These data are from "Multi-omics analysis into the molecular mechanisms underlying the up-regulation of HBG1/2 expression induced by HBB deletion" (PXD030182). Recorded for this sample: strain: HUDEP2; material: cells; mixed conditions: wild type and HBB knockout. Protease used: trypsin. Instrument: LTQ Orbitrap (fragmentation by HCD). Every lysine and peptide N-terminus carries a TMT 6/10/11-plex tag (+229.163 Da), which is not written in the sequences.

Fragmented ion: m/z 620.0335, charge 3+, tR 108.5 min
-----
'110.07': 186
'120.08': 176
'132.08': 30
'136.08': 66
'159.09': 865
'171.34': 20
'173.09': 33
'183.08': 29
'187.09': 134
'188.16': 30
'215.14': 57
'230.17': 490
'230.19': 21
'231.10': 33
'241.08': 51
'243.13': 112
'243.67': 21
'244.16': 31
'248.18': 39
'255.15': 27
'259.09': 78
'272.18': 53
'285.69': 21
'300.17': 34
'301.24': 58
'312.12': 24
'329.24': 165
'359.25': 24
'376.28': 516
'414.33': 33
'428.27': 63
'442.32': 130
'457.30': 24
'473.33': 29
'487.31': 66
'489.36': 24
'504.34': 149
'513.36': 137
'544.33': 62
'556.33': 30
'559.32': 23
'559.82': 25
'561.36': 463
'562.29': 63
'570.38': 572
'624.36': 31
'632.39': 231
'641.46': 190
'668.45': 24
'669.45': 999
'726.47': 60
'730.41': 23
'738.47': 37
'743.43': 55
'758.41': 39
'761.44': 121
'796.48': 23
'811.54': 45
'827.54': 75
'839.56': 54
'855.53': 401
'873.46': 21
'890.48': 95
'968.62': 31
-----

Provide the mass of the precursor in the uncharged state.
Taking the proton mass 1.00728 off the m/z and then multiplying by 3 gives 1857.079 Da.

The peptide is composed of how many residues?
Residue count: 13.

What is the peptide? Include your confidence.
VIAGVWLEEAGQK [99%]

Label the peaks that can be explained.
b5 at 669.45; immonium W at 159.09; b4 at 570.38; y1 at 376.28; intact tag at 230.17; y3 at 561.36; b6 at 855.53; y4 at 632.39; a5 at 641.46; b1 at 329.24; y2 at 504.34; b3 at 513.36; b2 at 442.32; y5 at 761.44; internal LE at 243.13; y6 at 890.48; internal EE at 259.09; a6 at 827.54; y2-NH3 at 487.31; y3-NH3 at 544.33; a1 at 301.24; internal LE-CO at 215.14; y5-H2O at 743.43; internal WL-CO at 272.18; internal EE-H2O at 241.08; internal WL at 300.17; a2 at 414.33; internal EE-CO at 231.10; b7 at 968.62; y2-NH3++ at 244.16; y1-NH3 at 359.25; y6-NH3 at 873.46

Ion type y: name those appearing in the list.
y1, y2, y3, y4, y5 and y6.

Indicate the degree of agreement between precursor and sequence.
Using the theoretical m/z of 620.0328, one obtains an error of +1.1 ppm.

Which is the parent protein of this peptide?
Plectin (PLEC, Q15149), residues 3162 to 3174.